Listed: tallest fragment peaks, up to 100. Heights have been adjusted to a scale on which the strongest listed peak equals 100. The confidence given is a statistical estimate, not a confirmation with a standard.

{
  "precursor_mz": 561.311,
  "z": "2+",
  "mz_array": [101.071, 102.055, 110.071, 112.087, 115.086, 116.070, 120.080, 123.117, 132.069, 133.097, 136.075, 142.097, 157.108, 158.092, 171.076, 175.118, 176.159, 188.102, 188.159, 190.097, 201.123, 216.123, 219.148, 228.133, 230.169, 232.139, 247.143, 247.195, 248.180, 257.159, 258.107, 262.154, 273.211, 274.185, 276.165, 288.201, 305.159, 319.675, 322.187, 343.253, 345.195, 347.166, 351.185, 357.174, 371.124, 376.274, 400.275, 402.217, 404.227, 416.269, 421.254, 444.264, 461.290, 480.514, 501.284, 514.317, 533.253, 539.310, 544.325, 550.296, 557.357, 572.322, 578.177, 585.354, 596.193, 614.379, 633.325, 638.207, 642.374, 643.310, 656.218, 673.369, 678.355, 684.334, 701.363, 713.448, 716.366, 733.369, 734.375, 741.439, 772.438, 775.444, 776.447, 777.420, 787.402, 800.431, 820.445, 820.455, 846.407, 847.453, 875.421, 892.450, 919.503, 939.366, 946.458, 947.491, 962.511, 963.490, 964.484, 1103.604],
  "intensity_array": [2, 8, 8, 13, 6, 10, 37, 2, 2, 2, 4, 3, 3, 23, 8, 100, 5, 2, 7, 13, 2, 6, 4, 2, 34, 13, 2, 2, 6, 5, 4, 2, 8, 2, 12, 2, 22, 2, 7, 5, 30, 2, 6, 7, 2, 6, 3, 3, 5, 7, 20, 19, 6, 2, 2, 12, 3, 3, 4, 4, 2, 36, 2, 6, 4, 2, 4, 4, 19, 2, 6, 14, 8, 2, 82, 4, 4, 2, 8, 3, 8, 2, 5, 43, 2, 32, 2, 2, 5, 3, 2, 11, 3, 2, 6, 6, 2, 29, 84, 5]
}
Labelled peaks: 101.07 (imm Q), 102.06 (imm E), 112.09 (imm R-NH3), 120.08 (imm F), 157.11 (y1-H2O), 158.09 (y1-NH3), 175.12 (y1), 219.15 (int VF-CO), 228.13 (int VQ), 230.17 (tag ion), 247.14 (int VF), 258.11 (int QE), 305.16 (y2-NH3), 322.19 (y2), 345.20 (b1), 357.17 (int VQE), 404.23 (y3-NH3), 416.27 (a2), 421.25 (y3), 444.26 (b2), 544.33 (a3), 550.30 (y4), 572.32 (b3), 673.37 (a4), 678.36 (y5), 684.33 (b4-NH3), 701.36 (b4), 772.44 (a5), 777.42 (y6), 800.43 (b5), 919.50 (a6), 947.49 (b6)
Peptide call: [+229.1629]-DVQEVFR
Match probability: 99%
Other contenders: n/a
Modifications: a TMT 6/10/11-plex tag on the N-terminus
Elemental formula: C47[13C]4H81N12[15N]O15
Calculated monoisotopic mass: 1120.6080 Da
Bonds covered: 6 of 6
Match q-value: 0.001
Taxon: Nematostella vectensis
Neutral mass: 1120.607 Da
Residues whose order the peaks leave open: none

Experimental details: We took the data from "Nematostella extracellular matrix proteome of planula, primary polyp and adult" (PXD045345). Organism: Nematostella vectensis. enzyme=trypsin. MS used: Q Exactive.